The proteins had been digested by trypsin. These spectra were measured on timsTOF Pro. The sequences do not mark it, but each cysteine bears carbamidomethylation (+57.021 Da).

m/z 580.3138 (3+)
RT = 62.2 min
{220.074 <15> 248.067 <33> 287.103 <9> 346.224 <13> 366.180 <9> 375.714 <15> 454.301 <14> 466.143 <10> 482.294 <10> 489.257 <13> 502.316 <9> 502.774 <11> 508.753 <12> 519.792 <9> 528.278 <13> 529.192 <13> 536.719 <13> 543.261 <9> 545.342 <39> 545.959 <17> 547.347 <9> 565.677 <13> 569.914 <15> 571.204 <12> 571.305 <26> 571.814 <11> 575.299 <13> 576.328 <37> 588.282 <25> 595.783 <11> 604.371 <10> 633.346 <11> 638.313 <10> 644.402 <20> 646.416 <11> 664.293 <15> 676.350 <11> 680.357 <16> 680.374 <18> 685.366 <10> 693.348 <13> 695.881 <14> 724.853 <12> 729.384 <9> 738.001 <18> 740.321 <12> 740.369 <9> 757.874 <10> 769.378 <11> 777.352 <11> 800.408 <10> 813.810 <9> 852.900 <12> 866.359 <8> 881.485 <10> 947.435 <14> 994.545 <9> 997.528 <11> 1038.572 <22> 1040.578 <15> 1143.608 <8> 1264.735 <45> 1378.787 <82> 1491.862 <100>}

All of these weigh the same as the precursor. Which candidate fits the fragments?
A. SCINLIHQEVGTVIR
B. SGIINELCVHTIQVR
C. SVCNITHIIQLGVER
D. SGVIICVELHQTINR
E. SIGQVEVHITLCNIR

Answer: A, SCINLIHQEVGTVIR.

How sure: 99%
Ion assignments: 1491.862 [y13], 1378.787 [y12], 1264.735 [y11], 545.342 [y5], 576.328 [y10(2+)], 248.067 [b2], 588.282 [b5], 1038.572 [y9], 644.402 [y6], 220.074 [a2], 454.301 [int INLI], 519.792 [y9(2+)]